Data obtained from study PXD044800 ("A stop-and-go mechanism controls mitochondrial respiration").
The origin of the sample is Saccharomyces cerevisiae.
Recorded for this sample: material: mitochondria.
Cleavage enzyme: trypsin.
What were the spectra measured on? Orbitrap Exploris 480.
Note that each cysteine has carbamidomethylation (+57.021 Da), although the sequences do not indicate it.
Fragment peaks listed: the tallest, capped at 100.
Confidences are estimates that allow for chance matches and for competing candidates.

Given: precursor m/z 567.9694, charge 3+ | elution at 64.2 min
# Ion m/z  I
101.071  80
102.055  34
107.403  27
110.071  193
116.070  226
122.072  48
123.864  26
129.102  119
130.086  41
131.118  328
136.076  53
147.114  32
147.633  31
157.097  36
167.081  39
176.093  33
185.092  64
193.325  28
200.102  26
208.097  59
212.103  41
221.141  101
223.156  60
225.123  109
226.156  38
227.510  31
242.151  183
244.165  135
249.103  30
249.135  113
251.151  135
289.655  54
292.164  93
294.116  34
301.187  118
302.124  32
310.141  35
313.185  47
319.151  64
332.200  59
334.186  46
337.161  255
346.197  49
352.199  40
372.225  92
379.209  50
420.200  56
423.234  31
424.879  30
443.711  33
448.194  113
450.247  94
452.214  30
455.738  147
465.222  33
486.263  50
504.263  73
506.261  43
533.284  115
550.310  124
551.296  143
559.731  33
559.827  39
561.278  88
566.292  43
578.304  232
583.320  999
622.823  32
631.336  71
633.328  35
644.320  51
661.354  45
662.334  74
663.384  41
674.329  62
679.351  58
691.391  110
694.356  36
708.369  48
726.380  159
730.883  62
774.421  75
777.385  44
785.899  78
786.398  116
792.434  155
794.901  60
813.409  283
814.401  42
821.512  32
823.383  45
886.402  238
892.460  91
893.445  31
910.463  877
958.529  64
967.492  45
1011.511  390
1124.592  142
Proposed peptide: LQAQHLTPSE(+14.02)PNAGPK
How sure: 90%
Not ruled out: none
Modifications: methylation on E10 | Chemical formula: C74H120N22O24 | Calculated mass: 1700.8846 Da | Explained intensity: 72% | Protein match: Succinate/fumarate mitochondrial transporter (SFC1, P33303) | Position in protein: 139-154 | Protein's organism: Saccharomyces cerevisiae | Residues the ladder does not order: none
Fragment annotation:
imm(Q) 101.071
imm(H) 110.071
y1-H2O 129.102
y1-NH3 130.086
y1 147.114
internal PS-CO 157.097
internal PS-H2O 167.081
internal PS 185.092
internal QA 200.102
internal PN 212.103
internal HL-CO 223.156
b2-NH3 225.123
y2-H2O 226.156
b2 242.151
y2 244.165
internal HL 251.151
b5²⁺ 289.655
y6²⁺ 292.164
y3 301.187
b3 313.185
internal HLT-H2O 334.186
internal AQH 337.161
b6²⁺ 346.197
internal HLT 352.199
y4 372.225
internal QHL 379.209
b4-H2O 423.234
internal AQHL 450.247
y9²⁺ 455.738
internal QAQH 465.222
y5 486.263
y10²⁺ 506.261
a5 550.310
b10-H2O²⁺ 551.296
b5-NH3 561.278
y6-NH3 566.292
b5 578.304
y6 583.320
y12-NH3²⁺ 622.823
y12²⁺ 631.336
b6 691.391
y7-H2O 708.369
y7 726.380
y14²⁺ 730.883
b7-H2O 774.421
y15-H2O²⁺ 785.899
y15-NH3²⁺ 786.398
b7 792.434
y15²⁺ 794.901
y8 813.409
y9-H2O 892.460
y9-NH3 893.445
y9 910.463
b9-H2O 958.529
y10 1011.511
y11 1124.592